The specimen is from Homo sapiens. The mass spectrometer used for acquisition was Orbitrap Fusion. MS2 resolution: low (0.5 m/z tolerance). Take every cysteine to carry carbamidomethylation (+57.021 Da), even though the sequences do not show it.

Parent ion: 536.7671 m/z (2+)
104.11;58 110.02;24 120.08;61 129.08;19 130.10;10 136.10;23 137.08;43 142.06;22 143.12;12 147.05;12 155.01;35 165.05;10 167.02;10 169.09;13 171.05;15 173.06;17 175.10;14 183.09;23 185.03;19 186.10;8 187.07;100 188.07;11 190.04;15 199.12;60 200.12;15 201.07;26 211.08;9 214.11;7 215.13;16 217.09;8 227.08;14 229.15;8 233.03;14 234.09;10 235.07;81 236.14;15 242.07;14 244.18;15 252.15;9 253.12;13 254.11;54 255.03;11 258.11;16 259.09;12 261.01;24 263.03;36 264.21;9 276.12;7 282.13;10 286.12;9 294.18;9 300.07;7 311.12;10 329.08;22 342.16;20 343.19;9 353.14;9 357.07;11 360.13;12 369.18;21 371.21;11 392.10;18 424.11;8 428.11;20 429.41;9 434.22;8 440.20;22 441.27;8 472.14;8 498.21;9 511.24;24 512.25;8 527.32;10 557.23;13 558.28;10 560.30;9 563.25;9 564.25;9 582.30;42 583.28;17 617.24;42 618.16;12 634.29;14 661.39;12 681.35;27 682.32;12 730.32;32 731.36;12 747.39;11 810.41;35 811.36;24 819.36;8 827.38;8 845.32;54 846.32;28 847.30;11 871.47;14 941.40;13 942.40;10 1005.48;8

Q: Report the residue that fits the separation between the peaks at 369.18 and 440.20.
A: Delta = 71.02; match: alanine (A) (residue mass 71.04).

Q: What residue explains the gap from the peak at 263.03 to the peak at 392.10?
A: The match is glutamate (E): gap 129.07, residue mass 129.04.

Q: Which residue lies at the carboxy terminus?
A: Lysine, K.

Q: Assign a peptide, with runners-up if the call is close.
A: MMEVAAADVK(+8.01) (0.99)

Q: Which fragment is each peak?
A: y1-H2O at 137.08, y1 at 155.01, a2 at 235.07, y2 at 254.11, b2 at 263.03, y3 at 369.18, b3 at 392.10, y4 at 440.20, y4 isotope at 441.27, y5 at 511.24, y5 isotope at 512.25, y6-H2O at 564.25, y6 at 582.30, y6 isotope at 583.28, y7 at 681.35, y7 isotope at 682.32, y8 at 810.41, b8 at 819.36, y9 at 941.40

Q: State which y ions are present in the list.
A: y1, y2, y3, y4, y5, y6, y7, y8 and y9.

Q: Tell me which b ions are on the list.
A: b2, b3 and b8.

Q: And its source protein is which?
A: Cytosolic non-specific dipeptidase (CNDP2, Q96KP4), residues 44 to 53.